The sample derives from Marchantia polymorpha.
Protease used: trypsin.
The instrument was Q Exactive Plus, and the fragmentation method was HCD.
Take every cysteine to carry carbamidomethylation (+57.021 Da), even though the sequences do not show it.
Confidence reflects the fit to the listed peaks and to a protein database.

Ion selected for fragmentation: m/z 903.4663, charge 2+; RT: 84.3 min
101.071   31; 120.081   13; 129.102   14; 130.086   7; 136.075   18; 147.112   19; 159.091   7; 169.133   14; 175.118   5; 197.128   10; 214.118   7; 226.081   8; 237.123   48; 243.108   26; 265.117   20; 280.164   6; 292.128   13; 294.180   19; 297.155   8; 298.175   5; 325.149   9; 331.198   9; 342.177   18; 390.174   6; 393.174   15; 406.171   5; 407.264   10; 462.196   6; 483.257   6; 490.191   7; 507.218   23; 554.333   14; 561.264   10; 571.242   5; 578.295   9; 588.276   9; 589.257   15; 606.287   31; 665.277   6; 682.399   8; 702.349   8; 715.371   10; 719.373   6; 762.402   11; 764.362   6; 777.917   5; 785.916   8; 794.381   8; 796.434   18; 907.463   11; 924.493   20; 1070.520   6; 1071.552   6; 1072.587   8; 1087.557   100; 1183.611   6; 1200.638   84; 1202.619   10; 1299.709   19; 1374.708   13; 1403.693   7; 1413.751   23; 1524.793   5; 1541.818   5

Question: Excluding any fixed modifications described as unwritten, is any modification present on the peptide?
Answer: Negative.

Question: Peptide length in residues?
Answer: Residue count: 14.

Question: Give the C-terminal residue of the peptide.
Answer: That is lysine (K).

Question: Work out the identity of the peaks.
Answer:
y_1: 147.11
y_2: 294.18
y_3: 407.26
y_4: 554.33
y_6: 796.43
y_7: 924.49
y_8: 1087.56
y_9: 1200.64
y_10: 1299.71
y_11: 1413.75
y_12: 1541.82
b_2: 265.12
b_3: 393.17
b_4: 507.22
b_5: 606.29
b_6: 719.37
y_1-H2O: 129.10
y_1-NH3: 130.09
y_7-NH3: 907.46
y_8-NH3: 1070.52
y_9-NH3: 1183.61
y_12-NH3: 1524.79
b_4-NH3: 490.19
b_5-H2O: 588.28
b_5-NH3: 589.26
b_6-NH3: 702.35
a_2: 237.12
a_5: 578.30
NV internal: 214.12
QN internal: 243.11
YQ internal: 292.13
QNV internal: 342.18
NQF internal: 390.17
YQN internal: 406.17
imm(Q): 101.07
imm(F): 120.08
imm(Y): 136.08

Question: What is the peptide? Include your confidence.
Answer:
  TYQNVIYQNQFLFK (99%)

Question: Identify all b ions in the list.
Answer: b2, b3, b4, b5 and b6.

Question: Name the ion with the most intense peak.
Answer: Ion: y_8. m/z: 1087.557. Corresponds to the last 8 residues (YQNQFLFK), charge 1+.